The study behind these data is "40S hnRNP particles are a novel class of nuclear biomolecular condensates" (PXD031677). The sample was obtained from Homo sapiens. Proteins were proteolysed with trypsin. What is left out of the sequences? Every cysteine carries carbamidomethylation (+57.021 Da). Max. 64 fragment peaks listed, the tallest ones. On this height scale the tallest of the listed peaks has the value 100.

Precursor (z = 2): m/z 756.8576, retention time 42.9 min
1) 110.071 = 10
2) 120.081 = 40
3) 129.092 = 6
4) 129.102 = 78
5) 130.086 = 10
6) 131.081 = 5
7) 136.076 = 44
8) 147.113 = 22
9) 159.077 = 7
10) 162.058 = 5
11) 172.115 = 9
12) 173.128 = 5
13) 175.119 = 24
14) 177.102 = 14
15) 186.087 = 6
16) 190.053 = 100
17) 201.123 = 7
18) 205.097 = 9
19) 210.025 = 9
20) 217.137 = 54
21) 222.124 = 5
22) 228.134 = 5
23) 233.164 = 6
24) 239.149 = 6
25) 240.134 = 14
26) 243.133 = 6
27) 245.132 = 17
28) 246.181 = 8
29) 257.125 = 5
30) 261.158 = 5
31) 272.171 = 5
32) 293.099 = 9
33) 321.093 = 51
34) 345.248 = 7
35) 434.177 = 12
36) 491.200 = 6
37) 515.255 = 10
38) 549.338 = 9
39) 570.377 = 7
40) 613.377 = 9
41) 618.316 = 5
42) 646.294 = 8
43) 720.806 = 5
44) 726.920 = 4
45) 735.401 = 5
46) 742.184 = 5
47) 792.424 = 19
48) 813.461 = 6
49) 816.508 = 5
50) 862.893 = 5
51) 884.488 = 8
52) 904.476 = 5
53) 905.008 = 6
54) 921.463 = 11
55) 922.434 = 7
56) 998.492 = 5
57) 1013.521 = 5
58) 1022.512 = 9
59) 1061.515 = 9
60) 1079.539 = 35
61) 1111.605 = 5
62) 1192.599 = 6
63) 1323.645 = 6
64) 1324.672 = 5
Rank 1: [+42.0106]-M[+15.9949]MLGTEGGEGFVVK (strong)
Elemental formula: C65H105N15O22S2
Monoisotopic mass: 1511.7000 Da
Intensity explained: 65%
From protein: Heterogeneous nuclear ribonucleoprotein H (HNRNPH1, P31943)
Residues: 1-14
Species: Homo sapiens
Labelled peaks: {"190.053": "b1", "129.102": "y1-H2O", "217.137": "int. ML-CO", "321.093": "b2", "120.081": "Imm-F", "1079.539": "y11", "147.113": "y1", "792.424": "y8", "245.132": "int. ML", "177.102": "int. GF-CO", "434.177": "b3", "921.463": "y9", "130.086": "y1-NH3", "293.099": "a2", "1022.512": "y10", "205.097": "int. GF", "549.338": "y5", "1061.515": "y11-H2O", "246.181": "y2", "345.248": "y3", "159.077": "int. GT", "491.200": "b4", "1323.645": "y13", "162.058": "a1", "735.401": "y7", "131.081": "int. GT-CO"}